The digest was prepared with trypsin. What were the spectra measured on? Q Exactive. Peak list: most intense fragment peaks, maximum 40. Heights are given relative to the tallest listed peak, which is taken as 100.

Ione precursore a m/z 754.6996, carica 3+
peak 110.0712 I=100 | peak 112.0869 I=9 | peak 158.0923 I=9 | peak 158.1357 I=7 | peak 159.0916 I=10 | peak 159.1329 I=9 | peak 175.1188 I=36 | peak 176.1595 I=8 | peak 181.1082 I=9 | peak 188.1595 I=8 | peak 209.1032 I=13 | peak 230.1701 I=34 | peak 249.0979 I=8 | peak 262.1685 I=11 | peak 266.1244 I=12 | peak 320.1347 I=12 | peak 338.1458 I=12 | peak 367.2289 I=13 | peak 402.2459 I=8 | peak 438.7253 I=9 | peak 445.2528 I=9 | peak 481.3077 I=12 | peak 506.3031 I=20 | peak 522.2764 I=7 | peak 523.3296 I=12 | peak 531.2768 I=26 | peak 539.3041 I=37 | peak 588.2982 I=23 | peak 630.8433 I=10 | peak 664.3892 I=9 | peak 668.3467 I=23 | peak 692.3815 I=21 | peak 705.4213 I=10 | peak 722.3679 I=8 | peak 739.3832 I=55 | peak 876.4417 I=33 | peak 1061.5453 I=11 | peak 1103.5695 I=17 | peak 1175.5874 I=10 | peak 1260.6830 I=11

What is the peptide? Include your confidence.
#1 [TMT6plex]-HRWPT[Phospho]GDNIHAEHQVR 0.99

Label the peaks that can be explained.
175.12 y1, 402.25 y3, 539.30 y4, 668.35 y5, 739.38 y6, 876.44 y7, 438.73 y7 2+, 1103.57 y9, 367.23 b1, 523.33 b2, 262.17 b2 2+, 158.09 y1-NH3, 522.28 y4-NH3, 506.30 b2-NH3, 692.38 b3-NH3, 445.25 b5-H3PO4 2+, 1061.55 b7-H3PO4, 531.28 b7-H3PO4 2+, 1175.59 b8-H3PO4, 588.30 b8-H3PO4 2+, 181.11 int(HA-CO), 209.10 int(HA), 266.12 int(HQ), 320.13 int(HAE-H2O), 338.15 int(HAE), 110.07 imm. H, 112.09 imm. R-NH3, 159.09 imm. W, 230.17 tag ion

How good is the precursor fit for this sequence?
The expected m/z is 754.7008, making the error -1.6 ppm.

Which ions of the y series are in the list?
y1, y3, y4, y5, y6, y7 and y9.

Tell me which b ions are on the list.
b1 and b2.